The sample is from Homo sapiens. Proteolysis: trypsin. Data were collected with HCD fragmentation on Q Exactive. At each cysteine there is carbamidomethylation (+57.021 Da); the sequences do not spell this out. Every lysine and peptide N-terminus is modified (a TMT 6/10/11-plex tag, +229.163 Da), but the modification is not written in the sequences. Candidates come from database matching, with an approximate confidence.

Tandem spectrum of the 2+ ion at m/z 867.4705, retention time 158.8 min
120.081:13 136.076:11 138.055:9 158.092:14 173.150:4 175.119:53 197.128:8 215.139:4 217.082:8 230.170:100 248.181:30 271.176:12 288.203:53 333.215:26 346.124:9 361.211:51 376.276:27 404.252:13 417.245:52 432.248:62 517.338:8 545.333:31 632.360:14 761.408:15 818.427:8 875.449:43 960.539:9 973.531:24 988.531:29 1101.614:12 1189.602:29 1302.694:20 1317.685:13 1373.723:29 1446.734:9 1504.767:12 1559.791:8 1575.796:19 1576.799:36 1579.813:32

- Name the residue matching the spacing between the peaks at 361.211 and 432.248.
  The separation is 71.037, consistent with alanine (A) at residue mass 71.037.

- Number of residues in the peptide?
  A total of 14 residues.

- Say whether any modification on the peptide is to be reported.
  Modifications to report: none.

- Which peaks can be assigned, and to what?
  y1 +R 175.12, y2 +I 288.20, y3 +E 417.25, y9 973.53, y11 +SE 1189.60, y12 +I 1302.69, y13 +A 1373.72, b1 +M 361.21, b2 +A 432.25, b3 +I 545.33, b4 +S 632.36, b5 +E 761.41, b6 +G 818.43, b7 +G 875.45, b8 +L 988.53, b9 +L 1101.61, b11 +TD 1317.69, b12 +E 1446.73, y1-NH3 158.09, y2-NH3 271.18, a1 333.22, a2 404.25, a3 517.34, a8 960.54, internal LT-H2O 197.13, internal LT 215.14, internal SE 217.08, internal TDE 346.12, tag ion 230.17

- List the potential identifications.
  1. MAISEGGLLTDEIR: confident, 99%

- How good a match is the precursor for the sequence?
  The calculated m/z comes out at 867.4689, for an error of +1.9 ppm.

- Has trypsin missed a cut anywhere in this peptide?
  No, none.

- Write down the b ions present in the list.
  b1, b2, b3, b4, b5, b6, b7, b8, b9, b11 and b12.

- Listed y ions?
  y1, y2, y3, y9, y11, y12 and y13.